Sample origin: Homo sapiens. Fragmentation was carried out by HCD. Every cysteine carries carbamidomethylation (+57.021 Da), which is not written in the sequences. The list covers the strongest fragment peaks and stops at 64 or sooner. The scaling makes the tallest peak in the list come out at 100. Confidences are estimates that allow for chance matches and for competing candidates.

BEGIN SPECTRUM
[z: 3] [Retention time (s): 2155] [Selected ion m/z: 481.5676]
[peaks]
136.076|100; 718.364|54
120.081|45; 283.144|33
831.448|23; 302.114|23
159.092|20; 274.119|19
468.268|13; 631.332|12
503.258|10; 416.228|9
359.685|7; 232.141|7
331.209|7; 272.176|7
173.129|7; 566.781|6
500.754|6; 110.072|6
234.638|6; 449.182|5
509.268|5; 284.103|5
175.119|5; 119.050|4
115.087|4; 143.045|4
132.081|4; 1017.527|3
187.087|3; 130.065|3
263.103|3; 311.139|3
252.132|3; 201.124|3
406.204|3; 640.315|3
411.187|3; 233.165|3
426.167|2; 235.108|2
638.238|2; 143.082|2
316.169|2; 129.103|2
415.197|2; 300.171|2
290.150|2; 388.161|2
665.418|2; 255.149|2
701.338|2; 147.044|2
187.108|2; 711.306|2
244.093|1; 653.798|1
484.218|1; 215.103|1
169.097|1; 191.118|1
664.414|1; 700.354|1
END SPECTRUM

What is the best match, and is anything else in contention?
YFDWISYHVGR
Estimated confidence: firm

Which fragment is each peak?
175.119 [y(1)], 232.141 [y(2)], 331.209 [y(3)], 468.268 [y(4)], 234.638 [y(4)++], 631.332 [y(5)], 316.169 [y(5)++], 718.364 [y(6)], 359.685 [y(6)++], 831.448 [y(7)], 416.228 [y(7)++], 1017.527 [y(8)], 509.268 [y(8)++], 566.781 [y(9)++], 640.315 [y(10)++], 311.139 [b(2)], 426.167 [b(3)], 700.354 [y(6)-H2O], 701.338 [y(6)-NH3], 500.754 [y(8)-NH3++], 283.144 [a(2)], 173.129 [int IS-CO], 201.124 [int IS], 235.108 [int FD-CO], 263.103 [int FD], 272.176 [int WI-CO], 274.119 [int DW-CO], 300.171 [int WI], 302.114 [int DW], 388.161 [int SYH], 415.197 [int DWI], 449.182 [int FDW], 110.072 [immonium H], 120.081 [immonium F], 136.076 [immonium Y], 159.092 [immonium W]